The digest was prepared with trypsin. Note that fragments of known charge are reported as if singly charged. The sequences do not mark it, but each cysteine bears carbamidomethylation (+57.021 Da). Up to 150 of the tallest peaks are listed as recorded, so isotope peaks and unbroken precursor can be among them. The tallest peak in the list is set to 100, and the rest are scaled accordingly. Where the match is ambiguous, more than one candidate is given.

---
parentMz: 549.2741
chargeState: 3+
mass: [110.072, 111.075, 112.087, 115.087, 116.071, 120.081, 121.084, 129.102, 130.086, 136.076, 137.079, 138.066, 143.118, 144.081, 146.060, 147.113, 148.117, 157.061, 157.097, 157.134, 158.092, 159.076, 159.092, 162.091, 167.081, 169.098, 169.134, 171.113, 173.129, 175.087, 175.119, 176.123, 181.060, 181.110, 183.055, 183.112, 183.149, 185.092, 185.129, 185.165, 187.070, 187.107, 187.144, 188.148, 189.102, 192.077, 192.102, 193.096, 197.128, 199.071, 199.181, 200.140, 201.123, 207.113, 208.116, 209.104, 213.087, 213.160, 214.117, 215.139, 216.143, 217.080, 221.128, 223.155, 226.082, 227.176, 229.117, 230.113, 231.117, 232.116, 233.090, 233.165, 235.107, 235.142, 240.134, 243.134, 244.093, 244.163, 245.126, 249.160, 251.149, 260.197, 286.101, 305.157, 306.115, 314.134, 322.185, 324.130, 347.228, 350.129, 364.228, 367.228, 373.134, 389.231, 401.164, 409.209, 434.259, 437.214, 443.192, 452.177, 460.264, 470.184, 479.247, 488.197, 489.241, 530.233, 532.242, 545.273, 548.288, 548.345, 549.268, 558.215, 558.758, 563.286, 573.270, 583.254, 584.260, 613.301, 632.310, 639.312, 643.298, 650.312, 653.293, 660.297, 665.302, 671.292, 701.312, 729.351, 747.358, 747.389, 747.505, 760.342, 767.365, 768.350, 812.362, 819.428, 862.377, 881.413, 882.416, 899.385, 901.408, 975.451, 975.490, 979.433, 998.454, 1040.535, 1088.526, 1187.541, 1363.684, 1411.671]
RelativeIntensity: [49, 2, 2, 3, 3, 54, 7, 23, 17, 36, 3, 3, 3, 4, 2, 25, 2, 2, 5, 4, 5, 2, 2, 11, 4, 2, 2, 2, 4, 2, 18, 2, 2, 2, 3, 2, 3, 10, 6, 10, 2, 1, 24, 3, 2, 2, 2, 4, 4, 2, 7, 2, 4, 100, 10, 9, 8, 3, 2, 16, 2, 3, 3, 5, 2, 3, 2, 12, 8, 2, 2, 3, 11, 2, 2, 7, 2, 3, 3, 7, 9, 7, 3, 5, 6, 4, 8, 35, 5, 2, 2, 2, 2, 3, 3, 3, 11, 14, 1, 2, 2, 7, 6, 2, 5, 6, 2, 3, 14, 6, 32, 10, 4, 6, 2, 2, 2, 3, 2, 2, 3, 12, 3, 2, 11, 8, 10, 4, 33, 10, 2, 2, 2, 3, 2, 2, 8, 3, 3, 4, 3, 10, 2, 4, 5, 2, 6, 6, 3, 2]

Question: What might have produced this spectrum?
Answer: SFDAHLIDPSESSIK (confident, 99%)

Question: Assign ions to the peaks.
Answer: 147.11 (y1), 260.20 (y2), 347.23 (y3), 434.26 (y4), 747.39 (y7), 975.49 (y9), 235.11 (b2), 129.10 (y1-18), 130.09 (y1-17), 479.25 (y9-18^2+), 881.41 (b8-18), 207.11 (a2), 314.13 (internal PSE), 322.19 (internal AHL), 324.13 (internal DAH), 401.16 (internal PSES), 437.21 (internal DAHL), 488.20 (internal PSESS), 110.07 (imm. H), 120.08 (imm. F), 111.08 (imm. H isotope), 121.08 (imm. F isotope), 148.12 (y1 isotope), 208.12 (a2 isotope)